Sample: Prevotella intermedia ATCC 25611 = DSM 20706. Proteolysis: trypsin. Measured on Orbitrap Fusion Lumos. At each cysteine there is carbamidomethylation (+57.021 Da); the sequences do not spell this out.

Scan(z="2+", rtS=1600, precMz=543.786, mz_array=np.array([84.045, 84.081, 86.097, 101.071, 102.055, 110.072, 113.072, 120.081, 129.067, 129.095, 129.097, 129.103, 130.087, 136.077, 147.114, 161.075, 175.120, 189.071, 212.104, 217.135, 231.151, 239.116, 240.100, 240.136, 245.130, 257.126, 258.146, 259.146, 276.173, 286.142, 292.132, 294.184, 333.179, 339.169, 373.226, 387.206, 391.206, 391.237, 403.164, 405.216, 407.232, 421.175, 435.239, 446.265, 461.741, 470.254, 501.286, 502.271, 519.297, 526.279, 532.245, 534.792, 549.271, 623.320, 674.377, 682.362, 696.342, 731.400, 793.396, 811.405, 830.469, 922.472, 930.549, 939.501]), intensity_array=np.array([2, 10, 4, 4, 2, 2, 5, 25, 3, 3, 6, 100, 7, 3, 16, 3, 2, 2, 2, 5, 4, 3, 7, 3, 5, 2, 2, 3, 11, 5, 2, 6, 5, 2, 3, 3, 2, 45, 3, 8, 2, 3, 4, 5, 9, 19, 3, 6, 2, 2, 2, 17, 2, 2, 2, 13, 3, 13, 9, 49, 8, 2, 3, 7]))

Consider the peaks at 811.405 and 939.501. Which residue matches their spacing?
Observed difference: 128.096. Matching residue: lysine (K). Residue mass: 128.095.

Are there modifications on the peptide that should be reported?
No reportable modification.

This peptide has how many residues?
Residue count: 8.

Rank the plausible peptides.
FKEYQPFK
Estimated confidence: 99%

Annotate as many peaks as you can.
84.045 imm E-H2O, 84.081 imm K-NH3, 101.071 imm Q, 102.055 imm E, 120.081 imm F, 129.103 y1-H2O, 130.087 y1-NH3, 136.077 imm Y, 147.114 y1, 217.135 internal PF-CO, 240.136 internal KE-H2O, 245.130 internal PF, 258.146 internal KE, 259.146 b2-NH3, 276.173 b2, 292.132 internal YQ, 294.184 y2, 373.226 y3-H2O, 387.206 b3-H2O, 391.237 y3, 403.164 internal EYQ-H2O, 405.216 b3, 421.175 internal EYQ, 461.741 y7-NH3++, 470.254 y7++, 501.286 y4-H2O, 502.271 y4-NH3, 519.297 y4, 549.271 internal KEYQ, 682.362 y5, 696.342 b5, 793.396 b6, 811.405 y6, 922.472 y7-NH3, 939.501 y7
Probable second peptide in the scan: QQVGEVLGEK, charge 2, m/z 543.79; its peaks: 257.126 b2, 333.179 y3, 446.265 y4, 674.377 y6, 731.400 y7, 830.469 y8